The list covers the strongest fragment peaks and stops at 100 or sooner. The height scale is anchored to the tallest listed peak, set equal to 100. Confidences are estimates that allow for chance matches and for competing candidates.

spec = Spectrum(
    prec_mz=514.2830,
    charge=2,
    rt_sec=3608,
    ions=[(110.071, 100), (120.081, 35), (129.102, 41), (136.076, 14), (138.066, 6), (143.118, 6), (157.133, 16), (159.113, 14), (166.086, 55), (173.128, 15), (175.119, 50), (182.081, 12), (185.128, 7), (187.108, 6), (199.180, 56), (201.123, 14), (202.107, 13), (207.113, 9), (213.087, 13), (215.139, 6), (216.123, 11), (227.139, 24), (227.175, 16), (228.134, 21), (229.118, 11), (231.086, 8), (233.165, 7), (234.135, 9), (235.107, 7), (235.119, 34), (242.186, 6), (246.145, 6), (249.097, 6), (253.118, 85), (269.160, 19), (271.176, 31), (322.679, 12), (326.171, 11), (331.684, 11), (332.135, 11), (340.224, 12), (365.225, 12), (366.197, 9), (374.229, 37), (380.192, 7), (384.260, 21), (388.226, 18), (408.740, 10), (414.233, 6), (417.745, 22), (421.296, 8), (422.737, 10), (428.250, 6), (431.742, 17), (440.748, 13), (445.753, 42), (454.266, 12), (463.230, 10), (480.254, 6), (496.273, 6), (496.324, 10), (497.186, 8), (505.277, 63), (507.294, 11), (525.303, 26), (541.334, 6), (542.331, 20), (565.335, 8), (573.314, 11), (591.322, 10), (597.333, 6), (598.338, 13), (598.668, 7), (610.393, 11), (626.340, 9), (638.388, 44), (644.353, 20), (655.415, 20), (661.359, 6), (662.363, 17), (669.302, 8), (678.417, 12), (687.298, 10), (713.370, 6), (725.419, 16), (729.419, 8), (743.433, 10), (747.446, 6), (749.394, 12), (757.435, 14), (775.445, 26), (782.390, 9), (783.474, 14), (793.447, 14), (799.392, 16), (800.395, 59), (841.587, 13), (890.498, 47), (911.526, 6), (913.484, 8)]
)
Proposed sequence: HPDIKAISF (confidence 99%)
Elemental formula: C48H74N12O13
Theoretical neutral mass: 1026.5498 Da
Precursor error: +1.6 ppm
Matched intensity: 45%
Cleavages seen: 8 of 8
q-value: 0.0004
Protein: Methylmalonate-semialdehyde/malonate-semialdehyde dehydrogenase [acylating], mitochondrial (ALDH6A1, Q02252)
Position in protein: 251-259
Organism: Homo sapiens
Peaks accounted for: y1 at 166.086 | y2 at 253.118 | y5 at 565.335 | y6 at 678.417 | y7 at 793.447 | y8 at 890.498 | y8^2 at 445.753 | b2 at 235.119 | b4 at 463.230 | b5 at 591.322 | b6 at 662.363 | b6^2 at 331.684 | b7 at 775.445 | b7^2 at 388.226 | b8^2 at 431.742 | y2-H2O at 235.107 | b3-H2O at 332.135 | b5-H2O at 573.314 | b6-H2O at 644.353 | b6-H2O^2 at 322.679 | b7-H2O at 757.435 | b8-H2O^2 at 422.737 | a7 at 747.446 | parent-H2O^2 at 505.277 | int(PDI) at 326.171 | int(DIKA) at 428.250 | int(PDIK) at 454.266 | int(PDIKA) at 525.303 | int(PDIKAI) at 638.388 | immonium H at 110.071 | immonium F at 120.081
Probably co-isolated: KLSNVLQQV, charge 2, m/z 514.81; its peaks: b2 at 242.186 | y2 at 246.145 | b5 at 542.331 | b6 at 655.415 | b7 at 783.474 | b8 at 911.526

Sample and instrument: The sample analysed here came from Homo sapiens. Experimental condition: extract: HLA-I bound peptides (immunoprecipitation). Take into account that no protease digestion was applied to these peptides. How were the spectra acquired? On Orbitrap Fusion Lumos, using HCD.